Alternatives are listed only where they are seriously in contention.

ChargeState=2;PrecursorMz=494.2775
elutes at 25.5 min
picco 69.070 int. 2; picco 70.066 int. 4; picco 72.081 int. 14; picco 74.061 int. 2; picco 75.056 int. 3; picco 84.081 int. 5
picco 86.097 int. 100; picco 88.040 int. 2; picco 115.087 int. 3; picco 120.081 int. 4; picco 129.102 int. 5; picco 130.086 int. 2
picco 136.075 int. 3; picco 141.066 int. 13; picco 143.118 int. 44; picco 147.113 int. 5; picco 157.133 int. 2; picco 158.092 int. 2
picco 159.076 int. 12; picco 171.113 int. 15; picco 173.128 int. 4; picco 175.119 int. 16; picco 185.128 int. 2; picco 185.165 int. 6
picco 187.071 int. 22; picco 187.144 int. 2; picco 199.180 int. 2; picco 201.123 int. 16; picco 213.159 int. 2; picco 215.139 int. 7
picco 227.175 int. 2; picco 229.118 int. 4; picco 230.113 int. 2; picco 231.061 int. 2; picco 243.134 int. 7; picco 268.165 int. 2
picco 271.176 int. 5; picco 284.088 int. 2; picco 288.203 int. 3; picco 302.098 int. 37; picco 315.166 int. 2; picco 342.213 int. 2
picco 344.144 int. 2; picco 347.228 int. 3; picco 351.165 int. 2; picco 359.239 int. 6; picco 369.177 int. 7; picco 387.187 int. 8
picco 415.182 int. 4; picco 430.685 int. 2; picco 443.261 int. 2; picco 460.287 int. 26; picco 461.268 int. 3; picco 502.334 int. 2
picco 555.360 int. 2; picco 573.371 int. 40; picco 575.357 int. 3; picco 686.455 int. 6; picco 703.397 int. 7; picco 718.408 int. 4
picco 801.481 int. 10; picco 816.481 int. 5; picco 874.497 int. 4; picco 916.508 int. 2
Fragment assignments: 74.06 -> immonium T, 86.10 -> immonium L/I, 88.04 -> immonium D, 157.13 -> internal AI-CO, 158.09 -> y1-NH3, 159.08 -> a2, 175.12 -> y1, 185.13 -> internal AI, 187.07 -> b2, 187.14 -> internal LT-CO, 199.18 -> internal IL-CO, 201.12 -> internal DI-CO, 215.14 -> internal LT, 227.18 -> internal IL, 229.12 -> internal DI, 231.06 -> internal DD, 271.18 -> y2-NH3, 284.09 -> b3-H2O, 288.20 -> y2, 302.10 -> b3, 342.21 -> y3-NH3, 344.14 -> internal DDI, 359.24 -> y3, 387.19 -> a4, 415.18 -> b4, 443.26 -> y4-NH3, 460.29 -> y4, 555.36 -> y5-H2O, 573.37 -> y5, 686.46 -> y6, 801.48 -> y7, 916.51 -> y8
Top candidate: ADDILTAIR (secure, 99%)
Modified residues: none | Formula: C42H74N12O15 | Calculated monoisotopic mass: 986.5397 Da | Error: +0.8 ppm | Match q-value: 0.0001 | Observed mass: 986.540 Da | Order not fixed by the main ion series: none

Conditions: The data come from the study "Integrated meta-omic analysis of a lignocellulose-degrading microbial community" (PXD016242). Sample details: organism: SEM1b microbial consortium (Ruminiclostridium thermocellum, Coprothermobacter proteolyticus, Methanothermobacter thermautotrophicus and others); material: cells from culture; medium: spruce cellulose medium; time: 13 h. Digestion: trypsin. The spectra come from Q Exactive, and fragmentation was by HCD.